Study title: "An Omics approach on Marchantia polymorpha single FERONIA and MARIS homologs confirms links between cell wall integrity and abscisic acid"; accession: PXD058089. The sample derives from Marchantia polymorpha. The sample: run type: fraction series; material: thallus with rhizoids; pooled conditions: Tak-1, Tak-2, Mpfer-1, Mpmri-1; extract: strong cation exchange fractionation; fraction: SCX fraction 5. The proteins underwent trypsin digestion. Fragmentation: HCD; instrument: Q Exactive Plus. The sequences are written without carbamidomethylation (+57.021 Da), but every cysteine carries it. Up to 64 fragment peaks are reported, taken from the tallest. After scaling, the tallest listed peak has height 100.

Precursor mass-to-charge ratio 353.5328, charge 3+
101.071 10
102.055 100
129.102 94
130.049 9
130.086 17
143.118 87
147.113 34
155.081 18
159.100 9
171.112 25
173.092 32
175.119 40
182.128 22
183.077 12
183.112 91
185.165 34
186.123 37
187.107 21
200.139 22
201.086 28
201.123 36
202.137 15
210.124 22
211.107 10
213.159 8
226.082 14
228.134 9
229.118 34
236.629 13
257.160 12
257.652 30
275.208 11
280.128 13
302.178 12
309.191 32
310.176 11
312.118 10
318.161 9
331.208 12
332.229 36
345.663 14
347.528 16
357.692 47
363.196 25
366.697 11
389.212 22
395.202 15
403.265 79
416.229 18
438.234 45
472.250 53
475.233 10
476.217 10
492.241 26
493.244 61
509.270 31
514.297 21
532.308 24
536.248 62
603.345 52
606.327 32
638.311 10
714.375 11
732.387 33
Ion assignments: 147.113: y1 | 275.208: y2 | 332.229: y3 | 403.265: y4 | 202.137: y4²⁺ | 532.308: y5 | 603.345: y6 | 302.178: y6²⁺ | 732.387: y7 | 366.697: y7²⁺ | 416.229: y8²⁺ | 228.134: b2 | 129.102: y1-H2O | 130.086: y1-NH3 | 514.297: y5-H2O | 257.652: y5-H2O²⁺ | 714.375: y7-H2O | 357.692: y7-H2O²⁺ | 210.124: b2-H2O | 211.107: b2-NH3 | 309.191: b3-H2O | 310.176: b3-NH3 | 438.234: b4-H2O | 509.270: b5-H2O | 638.311: b6-H2O | 101.071: a1 | 200.139: a2 | 347.528: precursor-H2O³⁺ | 257.160: internal-AGK | 102.055: imm E
Possible identities:
1. QVVEAEAGKK [0.99]
Modifications: none; Formula: C45H79N13O16; Calculated mass: 1057.5768 Da; Error: -0.2 ppm; Matched intensity: 48%; Source protein: Uncharacterized protein (Mp_1g07850, A0AAF6AMQ8); Residues: 126-135; Order not shown by the fragments: Q1-V2